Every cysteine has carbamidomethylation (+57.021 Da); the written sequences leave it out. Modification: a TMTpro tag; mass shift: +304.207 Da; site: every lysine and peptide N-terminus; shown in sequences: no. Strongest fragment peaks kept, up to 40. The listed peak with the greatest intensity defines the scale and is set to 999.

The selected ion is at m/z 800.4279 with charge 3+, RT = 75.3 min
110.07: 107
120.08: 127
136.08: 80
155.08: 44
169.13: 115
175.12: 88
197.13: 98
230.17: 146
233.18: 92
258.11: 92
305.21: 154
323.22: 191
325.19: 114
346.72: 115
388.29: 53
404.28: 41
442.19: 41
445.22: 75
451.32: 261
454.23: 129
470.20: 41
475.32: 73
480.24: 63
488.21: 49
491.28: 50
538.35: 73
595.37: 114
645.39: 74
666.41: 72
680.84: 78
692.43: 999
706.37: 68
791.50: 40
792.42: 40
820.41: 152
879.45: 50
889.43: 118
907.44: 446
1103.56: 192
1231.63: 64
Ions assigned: [(451.32, "y1 +K"), (538.35, "y2 +S"), (595.37, "y3 +G"), (692.43, "y4 +P"), (346.72, "y4++"), (791.50, "y5 +V"), (491.28, "b2 +GE"), (706.37, "b5 +TGG"), (820.41, "b6 +N"), (907.44, "b7 +S"), (1103.56, "b9 +PV"), (1231.63, "b10 +Q"), (889.43, "b7-H2O"), (792.42, "a6"), (879.45, "a7"), (155.08, "int PG"), (169.13, "int PV-CO"), (197.13, "int PV"), (258.11, "int QE"), (325.19, "int PVQ"), (454.23, "int PVQE"), (120.08, "Imm-F"), (305.21, "tag ion")]
Ranked matches:
  GETGGNSPVQEFTVPGSK [very high]
Chemical formula: C92[13C]14H169N23[15N]4O35
Calculated mass: 2398.2625 Da
Error: -0.3 ppm
Explained intensity: 73%
Cleavages seen: 11 of 17
Protein's organism: Homo sapiens
Cleavage: one end was not made by the enzyme

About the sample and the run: Species of origin: Homo sapiens. Digestion enzyme: trypsin. Instrument: Orbitrap Exploris 480; fragmentation: HCD.